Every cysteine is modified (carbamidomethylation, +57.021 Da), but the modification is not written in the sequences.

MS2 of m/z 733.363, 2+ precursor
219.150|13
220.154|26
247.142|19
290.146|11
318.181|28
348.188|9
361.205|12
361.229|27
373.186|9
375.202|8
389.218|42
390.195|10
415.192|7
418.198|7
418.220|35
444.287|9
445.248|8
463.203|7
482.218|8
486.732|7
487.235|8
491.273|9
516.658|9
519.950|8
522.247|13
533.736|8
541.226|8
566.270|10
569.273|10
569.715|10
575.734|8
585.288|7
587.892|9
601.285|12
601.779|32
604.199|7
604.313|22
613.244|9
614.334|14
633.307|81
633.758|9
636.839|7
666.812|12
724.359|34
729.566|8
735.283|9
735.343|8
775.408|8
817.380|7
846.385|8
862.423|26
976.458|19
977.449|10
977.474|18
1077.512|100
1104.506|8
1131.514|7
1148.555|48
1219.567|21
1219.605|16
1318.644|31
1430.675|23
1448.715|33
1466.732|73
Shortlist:
  FVAATNQTSQGWR (prob. 0.99)
Mods: none
Molecular formula: C64H96N20O20
Share of listed intensity explained: 52%
Cleavages seen: 9 of 12
Precursor neutral mass: 1464.711 Da
Termini: one end was not made by the enzyme
Residues whose order the peaks leave open: Q7-T8, S9-Q10, W12-R13
Fragment annotation: [(219.15, "a2"), (247.14, "b2"), (318.18, "b3"), (361.21, "y2"), (389.22, "b4"), (415.19, "int(ATNQ)"), (418.22, "y3"), (566.27, "y10-NH3²⁺"), (601.29, "y11-H2O²⁺"), (601.78, "y11-NH3²⁺"), (604.31, "b6"), (633.31, "y5"), (724.36, "parent-H2O²⁺"), (862.42, "y7"), (976.46, "y8"), (1077.51, "y9"), (1131.51, "y10-NH3"), (1148.56, "y10"), (1219.57, "y11"), (1318.64, "y12")]

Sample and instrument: Sample source (organism): Caulobacter vibrioides NA1000. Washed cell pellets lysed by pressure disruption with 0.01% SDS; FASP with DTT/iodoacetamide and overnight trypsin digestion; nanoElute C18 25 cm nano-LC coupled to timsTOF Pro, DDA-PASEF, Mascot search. Sample conditions: strain: NA1000; material: whole cells. The protein sample was treated with trypsin for digestion. The experiment used timsTOF Pro as its mass spectrometer.